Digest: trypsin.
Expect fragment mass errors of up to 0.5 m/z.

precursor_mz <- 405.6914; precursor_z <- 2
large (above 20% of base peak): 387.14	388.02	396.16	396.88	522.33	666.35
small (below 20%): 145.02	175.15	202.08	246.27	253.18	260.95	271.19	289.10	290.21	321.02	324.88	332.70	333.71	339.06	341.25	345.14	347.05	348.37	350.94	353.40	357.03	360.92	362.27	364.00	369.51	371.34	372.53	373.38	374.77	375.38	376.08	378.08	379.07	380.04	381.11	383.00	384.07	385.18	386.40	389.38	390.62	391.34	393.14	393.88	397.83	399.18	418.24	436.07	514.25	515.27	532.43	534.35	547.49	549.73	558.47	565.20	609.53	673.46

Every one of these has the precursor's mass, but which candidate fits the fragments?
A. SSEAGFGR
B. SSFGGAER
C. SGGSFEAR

It is C, SGGSFEAR. Ion matches (b and y): 5 for A, 5 for B and 13 for C.

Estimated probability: 99%
What each peak is: 145.02 -> b2, 175.15 -> y1, 202.08 -> b3, 246.27 -> y2, 271.19 -> b4-H2O, 289.10 -> b4, 375.38 -> y3, 396.88 -> p-H2O^2, 418.24 -> b5-H2O, 522.33 -> y4, 565.20 -> b6, 609.53 -> y5, 666.35 -> y6